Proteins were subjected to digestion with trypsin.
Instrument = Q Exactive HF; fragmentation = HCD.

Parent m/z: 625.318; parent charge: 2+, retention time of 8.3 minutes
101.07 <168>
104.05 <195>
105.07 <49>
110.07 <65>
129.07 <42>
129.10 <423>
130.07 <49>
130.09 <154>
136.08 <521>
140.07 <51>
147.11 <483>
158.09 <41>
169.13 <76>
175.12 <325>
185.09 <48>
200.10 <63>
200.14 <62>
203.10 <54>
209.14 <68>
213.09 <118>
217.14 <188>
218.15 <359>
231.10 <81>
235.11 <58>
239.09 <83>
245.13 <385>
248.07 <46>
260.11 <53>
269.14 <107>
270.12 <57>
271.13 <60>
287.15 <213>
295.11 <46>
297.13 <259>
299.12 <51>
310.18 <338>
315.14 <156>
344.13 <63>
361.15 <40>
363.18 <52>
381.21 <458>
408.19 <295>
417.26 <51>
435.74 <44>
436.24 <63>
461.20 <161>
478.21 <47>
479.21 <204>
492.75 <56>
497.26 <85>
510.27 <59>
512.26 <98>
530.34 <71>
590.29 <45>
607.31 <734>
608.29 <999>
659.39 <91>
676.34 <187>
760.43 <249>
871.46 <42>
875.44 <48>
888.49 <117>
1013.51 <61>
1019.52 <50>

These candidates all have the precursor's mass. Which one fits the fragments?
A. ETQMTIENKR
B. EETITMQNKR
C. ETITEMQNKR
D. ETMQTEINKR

D

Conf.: 99%
Fragment matches: 175.12 = y1+ | 760.43 = y6+ | 104.05 = immonium M | 101.07 = immonium Q | 213.09 = b2-H2O+ | 888.49 = y7+ | 659.39 = y5+ | 231.10 = b2+ | 530.34 = y4+ | 436.24 = y7-NH3++ | 344.13 = b3-H2O+ | 510.27 = y8++ | 203.10 = a2+ | 417.26 = y3+ | 1019.52 = y8+ | 435.74 = y7-H2O++ | 871.46 = y7-NH3+ | 158.09 = y1-NH3+